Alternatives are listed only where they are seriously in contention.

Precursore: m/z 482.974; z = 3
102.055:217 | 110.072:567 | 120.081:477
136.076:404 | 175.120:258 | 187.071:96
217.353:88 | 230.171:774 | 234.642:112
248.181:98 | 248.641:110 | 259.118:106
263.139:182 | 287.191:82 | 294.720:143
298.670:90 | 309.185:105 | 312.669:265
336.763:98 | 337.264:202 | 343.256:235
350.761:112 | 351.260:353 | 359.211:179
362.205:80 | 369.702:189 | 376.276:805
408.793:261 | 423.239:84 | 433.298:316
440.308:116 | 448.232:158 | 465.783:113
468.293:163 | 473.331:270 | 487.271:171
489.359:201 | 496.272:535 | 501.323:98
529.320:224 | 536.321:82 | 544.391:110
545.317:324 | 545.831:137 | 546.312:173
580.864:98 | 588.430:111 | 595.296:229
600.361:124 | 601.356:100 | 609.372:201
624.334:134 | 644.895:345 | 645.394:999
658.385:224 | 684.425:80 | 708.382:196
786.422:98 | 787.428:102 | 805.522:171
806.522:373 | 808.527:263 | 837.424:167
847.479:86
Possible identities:
#1 [TMT6plex]-GRTSVDIIK[TMT6plex] (confidence 0.90)
Calculated monoisotopic mass: 1445.8972 Da | Matched intensity: 15% | Bonds covered: 4 of 8 | Protein match: Acyl-CoA synthetase family member 3 (Acsf3, D3ZUX7) | Residues: 551-559 | Neutral mass: 1445.900 Da | Residues the ladder does not order: R2-D6
Peaks accounted for: y1 at 376.276, y2 at 489.359, y8^2+ at 580.864, b1 at 287.191, b6^2+ at 423.239, b8^2+ at 536.321, whole tag at 230.171
Probably mixed in: [TMT6plex]-EHLELFWSR (3+, m/z 482.60): y1 at 175.120, y3 at 448.232, b2 at 496.272, y4 at 595.296, y5 at 708.382, y6 at 837.424

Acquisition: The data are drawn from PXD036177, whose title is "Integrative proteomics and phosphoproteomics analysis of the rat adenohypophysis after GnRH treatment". Material from Rattus norvegicus was analysed. Experimental condition: material: adenohypophysis; multiplexed conditions: negative control and GnRH (gonadorelin) treated. Cleavage enzyme: trypsin. Instrument = Q Exactive HF; fragmentation = HCD.